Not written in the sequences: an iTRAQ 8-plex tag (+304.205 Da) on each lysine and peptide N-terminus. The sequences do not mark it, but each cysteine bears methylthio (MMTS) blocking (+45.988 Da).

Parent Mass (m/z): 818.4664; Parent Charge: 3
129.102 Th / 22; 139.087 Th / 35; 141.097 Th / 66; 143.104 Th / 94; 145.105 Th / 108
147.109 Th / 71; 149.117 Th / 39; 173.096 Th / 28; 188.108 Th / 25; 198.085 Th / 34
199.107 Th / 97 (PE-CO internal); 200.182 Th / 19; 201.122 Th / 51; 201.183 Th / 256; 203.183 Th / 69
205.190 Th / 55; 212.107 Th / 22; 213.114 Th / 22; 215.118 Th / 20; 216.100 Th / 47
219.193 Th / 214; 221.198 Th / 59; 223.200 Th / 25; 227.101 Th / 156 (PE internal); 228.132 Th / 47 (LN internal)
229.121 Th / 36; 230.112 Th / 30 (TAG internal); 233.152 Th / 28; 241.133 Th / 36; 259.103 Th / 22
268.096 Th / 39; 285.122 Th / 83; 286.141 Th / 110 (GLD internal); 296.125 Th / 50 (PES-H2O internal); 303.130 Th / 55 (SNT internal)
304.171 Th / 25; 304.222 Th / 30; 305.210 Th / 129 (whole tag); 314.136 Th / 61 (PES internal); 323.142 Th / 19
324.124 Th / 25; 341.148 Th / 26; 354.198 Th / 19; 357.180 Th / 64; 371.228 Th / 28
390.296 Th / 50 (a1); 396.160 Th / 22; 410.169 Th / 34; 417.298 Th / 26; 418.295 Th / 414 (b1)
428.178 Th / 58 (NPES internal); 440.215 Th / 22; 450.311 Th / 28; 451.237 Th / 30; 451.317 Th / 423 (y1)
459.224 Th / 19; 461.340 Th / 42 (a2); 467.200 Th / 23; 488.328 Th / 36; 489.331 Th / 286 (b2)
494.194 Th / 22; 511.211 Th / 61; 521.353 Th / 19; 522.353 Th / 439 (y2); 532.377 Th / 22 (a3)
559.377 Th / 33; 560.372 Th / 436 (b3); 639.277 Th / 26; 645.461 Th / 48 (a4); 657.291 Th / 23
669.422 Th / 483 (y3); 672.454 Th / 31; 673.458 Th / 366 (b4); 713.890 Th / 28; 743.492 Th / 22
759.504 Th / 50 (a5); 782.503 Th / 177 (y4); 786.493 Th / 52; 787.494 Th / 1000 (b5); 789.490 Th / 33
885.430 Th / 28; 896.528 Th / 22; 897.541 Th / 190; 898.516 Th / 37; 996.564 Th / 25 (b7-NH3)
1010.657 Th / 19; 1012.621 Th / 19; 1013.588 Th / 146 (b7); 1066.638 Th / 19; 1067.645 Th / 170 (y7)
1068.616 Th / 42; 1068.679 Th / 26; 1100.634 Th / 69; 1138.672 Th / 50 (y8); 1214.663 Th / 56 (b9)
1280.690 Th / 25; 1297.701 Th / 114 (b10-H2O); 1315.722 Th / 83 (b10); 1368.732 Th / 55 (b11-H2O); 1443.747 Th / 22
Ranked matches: {"LAALNPESNTAGLDIFAK": "99%"}
PTMs: only the fixed ones; Calculated mass: 2452.3787 Da; Explained intensity: 66%; Backbone bonds with an ion: 13 of 17; Source protein: Chloride intracellular channel protein 1 (CLIC1, O00299); Protein's organism: Homo sapiens; Neutral mass: 2452.377 Da; Order not fixed by the main ion series: P6-E7, S8-N9, G12-D14

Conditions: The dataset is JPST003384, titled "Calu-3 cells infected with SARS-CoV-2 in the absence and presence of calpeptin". Origin (species): Homo sapiens. Sample conditions: strain: Calu-3; material: cells. For digestion, trypsin was used. Measured on TripleTOF 5600.